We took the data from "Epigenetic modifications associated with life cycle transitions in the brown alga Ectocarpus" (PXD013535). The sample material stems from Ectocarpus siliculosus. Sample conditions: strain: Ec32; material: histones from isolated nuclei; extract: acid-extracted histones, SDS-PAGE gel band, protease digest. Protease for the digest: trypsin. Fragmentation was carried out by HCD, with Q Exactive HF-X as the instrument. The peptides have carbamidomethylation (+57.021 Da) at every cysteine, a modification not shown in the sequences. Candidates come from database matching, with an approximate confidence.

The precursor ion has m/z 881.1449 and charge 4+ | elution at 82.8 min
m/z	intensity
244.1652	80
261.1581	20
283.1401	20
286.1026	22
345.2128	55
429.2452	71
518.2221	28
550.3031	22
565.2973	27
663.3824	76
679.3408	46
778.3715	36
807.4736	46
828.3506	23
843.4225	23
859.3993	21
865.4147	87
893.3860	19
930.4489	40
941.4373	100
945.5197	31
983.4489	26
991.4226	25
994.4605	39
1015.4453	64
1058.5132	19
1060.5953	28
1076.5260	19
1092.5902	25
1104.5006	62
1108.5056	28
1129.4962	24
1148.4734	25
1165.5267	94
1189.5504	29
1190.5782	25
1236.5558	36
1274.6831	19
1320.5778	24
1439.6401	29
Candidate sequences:
* NVEGSFPGDFTLGGNPFGSSWDAM[Oxidation]SEETQASKR, 0.60
Neutral mass: 3520.550 Da
What each peak is:
244.1652	80	n/a
261.1581	20	n/a
283.1401	20	n/a
286.1026	22	n/a
345.2128	55	n/a
429.2452	71	n/a
518.2221	28	n/a
550.3031	22	n/a
565.2973	27	n/a
663.3824	76	n/a
679.3408	46	n/a
778.3715	36	n/a
807.4736	46	n/a
828.3506	23	n/a
843.4225	23	n/a
859.3993	21	n/a
865.4147	87	n/a
893.3860	19	y16++
930.4489	40	y8-H2O
941.4373	100	n/a
945.5197	31	n/a
983.4489	26	y18-CH4SO++
991.4226	25	n/a
994.4605	39	n/a
1015.4453	64	y18++
1058.5132	19	n/a
1060.5953	28	n/a
1076.5260	19	n/a
1092.5902	25	n/a
1104.5006	62	n/a
1108.5056	28	n/a
1129.4962	24	y21++
1148.4734	25	n/a
1165.5267	94	y10-NH3
1189.5504	29	n/a
1190.5782	25	n/a
1236.5558	36	y23++
1274.6831	19	n/a
1320.5778	24	n/a
1439.6401	29	n/a
Likely co-fragmented peptide: IPFTGDFYYTDSAGNEWNGYTPK [z=3] - y2 244.1652, y3 345.2128, y5 565.2973, y6 679.3408, b7 778.3715, y7 865.4147, b8 941.4373, y8 994.4605, b9 1104.5006, y9 1108.5056, b11 1320.5778